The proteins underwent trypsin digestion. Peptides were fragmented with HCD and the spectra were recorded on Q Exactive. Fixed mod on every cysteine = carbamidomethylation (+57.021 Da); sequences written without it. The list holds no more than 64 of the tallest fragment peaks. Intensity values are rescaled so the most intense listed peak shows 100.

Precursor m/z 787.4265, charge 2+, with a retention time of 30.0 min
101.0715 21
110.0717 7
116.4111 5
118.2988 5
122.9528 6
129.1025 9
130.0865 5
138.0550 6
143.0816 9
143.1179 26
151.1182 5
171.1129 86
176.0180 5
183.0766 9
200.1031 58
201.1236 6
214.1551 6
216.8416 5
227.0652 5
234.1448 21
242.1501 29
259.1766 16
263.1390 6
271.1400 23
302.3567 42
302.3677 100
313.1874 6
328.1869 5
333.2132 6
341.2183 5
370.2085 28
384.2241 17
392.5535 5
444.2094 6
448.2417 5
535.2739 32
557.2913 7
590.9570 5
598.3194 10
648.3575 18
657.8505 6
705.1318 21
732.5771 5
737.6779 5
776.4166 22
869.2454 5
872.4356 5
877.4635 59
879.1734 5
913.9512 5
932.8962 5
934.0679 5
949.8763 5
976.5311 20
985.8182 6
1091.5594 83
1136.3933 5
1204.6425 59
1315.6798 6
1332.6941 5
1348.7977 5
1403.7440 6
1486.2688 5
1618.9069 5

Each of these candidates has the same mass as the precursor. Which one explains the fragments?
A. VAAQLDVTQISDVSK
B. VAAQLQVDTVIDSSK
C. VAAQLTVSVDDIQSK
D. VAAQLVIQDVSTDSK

The answer is A, VAAQLDVTQISDVSK. Number of matched b and y ions: 16 for A, 9 for B, 8 for C and 8 for D.

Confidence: confident, 99%
Fragment matches: 101.07 is immonium Q | 129.10 is y1-H2O | 130.09 is y1-NH3 | 143.08 is internal AA | 143.12 is a2 | 171.11 is b2 | 200.10 is internal AQ | 201.12 is internal VT | 214.16 is a3 | 234.14 is y2 | 242.15 is b3 | 271.14 is internal AAQ | 313.19 is internal AQL | 328.19 is internal LDV | 333.21 is y3 | 370.21 is b4 | 384.22 is internal AAQL | 444.21 is internal DVTQ | 448.24 is y4 | 535.27 is y5 | 598.32 is b6 | 648.36 is y6 | 657.85 is y12-H2O++ | 776.42 is y7 | 877.46 is y8 | 976.53 is y9 | 1091.56 is y10 | 1204.64 is y11 | 1315.68 is y12-NH3 | 1332.69 is y12 | 1403.74 is y13